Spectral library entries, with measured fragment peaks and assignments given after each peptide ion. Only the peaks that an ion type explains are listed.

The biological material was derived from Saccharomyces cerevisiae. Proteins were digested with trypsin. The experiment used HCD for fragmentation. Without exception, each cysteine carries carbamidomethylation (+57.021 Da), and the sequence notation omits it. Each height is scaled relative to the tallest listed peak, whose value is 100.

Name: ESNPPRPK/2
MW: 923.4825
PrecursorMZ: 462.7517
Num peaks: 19
84.04 10 immonium E-H2O
84.08 16 immonium K-NH3
87.06 34 immonium N
102.06 15 a1
129.10 27 y1-H2O
130.09 10 y1-NH3
147.11 35 y1
189.09 9 a2
199.07 14 b2-H2O
217.08 8 b2
244.17 9 y2
297.69 48 y5++
313.12 12 b3-H2O
351.22 7 internal-PPR
354.71 6 y6++
453.75 12 precursor-H2O++
497.32 47 y4
594.38 100 y5
708.42 12 y6
Certainty: 99%

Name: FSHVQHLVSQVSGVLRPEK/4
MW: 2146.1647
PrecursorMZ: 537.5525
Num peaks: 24
110.07 23 immonium H
120.08 41 immonium F
129.10 18 y1-H2O
147.11 18 y1
207.11 17 a2
216.10 25 internal-SQ
246.13 13 b6+++
368.68 34 b6++
372.17 14 b3
425.23 44 b7++
443.26 19 y8++
474.76 31 b8++
518.28 14 b9++
529.31 100 y4
573.30 27 b10-H2O++
582.31 30 b10++
600.35 99 y11++
642.40 43 y5
649.88 35 y12++
716.40 31 precursor+++
736.36 37 b6
798.49 51 y7
885.52 81 y8
984.59 21 y9
Certainty: 99%

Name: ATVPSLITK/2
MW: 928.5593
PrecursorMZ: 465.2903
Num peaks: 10
84.08 19 immonium K-NH3
86.10 100 immonium L/I
129.10 37 y1-H2O
130.09 9 y1-NH3
147.11 16 y1
155.08 5 b2-H2O
173.09 5 b2
329.71 6 y6++
474.33 4 y4
658.42 15 y6
Certainty: 98%

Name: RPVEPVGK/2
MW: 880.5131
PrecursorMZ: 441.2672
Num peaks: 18
84.04 11 immonium E-H2O
84.08 84 immonium K-NH3
129.10 97 y1-H2O
130.09 53 y1-NH3
147.11 67 y1
186.13 26 y2-H2O
187.11 25 y2-NH3
204.14 92 y2
353.23 14 b3
400.26 22 y4
454.28 13 a4
482.28 100 b4
579.33 17 b5
650.40 69 a6
678.40 47 b6
707.43 9 a7
725.43 9 y7
735.42 24 b7
Certainty: 99%